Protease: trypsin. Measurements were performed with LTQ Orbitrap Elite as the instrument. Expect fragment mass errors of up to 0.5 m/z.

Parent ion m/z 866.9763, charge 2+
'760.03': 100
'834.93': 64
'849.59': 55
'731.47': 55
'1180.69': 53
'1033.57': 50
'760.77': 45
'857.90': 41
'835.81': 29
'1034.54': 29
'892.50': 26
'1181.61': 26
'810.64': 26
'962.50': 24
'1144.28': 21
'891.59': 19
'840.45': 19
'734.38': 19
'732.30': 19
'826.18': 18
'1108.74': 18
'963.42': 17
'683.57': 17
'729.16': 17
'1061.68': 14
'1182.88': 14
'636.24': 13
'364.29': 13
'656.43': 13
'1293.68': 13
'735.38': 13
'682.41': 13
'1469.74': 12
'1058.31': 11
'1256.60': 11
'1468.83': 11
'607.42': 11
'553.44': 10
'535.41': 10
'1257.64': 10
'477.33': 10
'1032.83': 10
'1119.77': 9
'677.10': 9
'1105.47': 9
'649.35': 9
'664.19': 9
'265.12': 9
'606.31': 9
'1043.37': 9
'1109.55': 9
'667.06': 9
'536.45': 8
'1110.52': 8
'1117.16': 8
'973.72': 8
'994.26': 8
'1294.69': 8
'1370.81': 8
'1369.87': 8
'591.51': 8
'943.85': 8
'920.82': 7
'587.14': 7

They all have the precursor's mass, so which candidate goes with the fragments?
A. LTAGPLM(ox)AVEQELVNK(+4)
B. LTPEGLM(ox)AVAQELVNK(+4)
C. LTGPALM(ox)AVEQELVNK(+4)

Selected: C, LTGPALM(ox)AVEQELVNK(+4).

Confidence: firm
Peak identities:
265.12	y2
364.29	y3
477.33	y4
535.41	b6-H2O
553.44	b6
606.31	y5
682.41	b7-H2O
731.47	y13++
734.38	y6
760.03	y14++
810.64	y15++
857.90	p-H2O++
962.50	y8
963.42	y8 M+1
1033.57	y9
1034.54	y9 M+1
1180.69	y10
1181.61	y10 M+1
1256.60	b12
1257.64	b12 M+1
1293.68	y11
1294.69	y11 M+1
1369.87	b13
1370.81	b13 M+1
1468.83	b14
1469.74	b14 M+1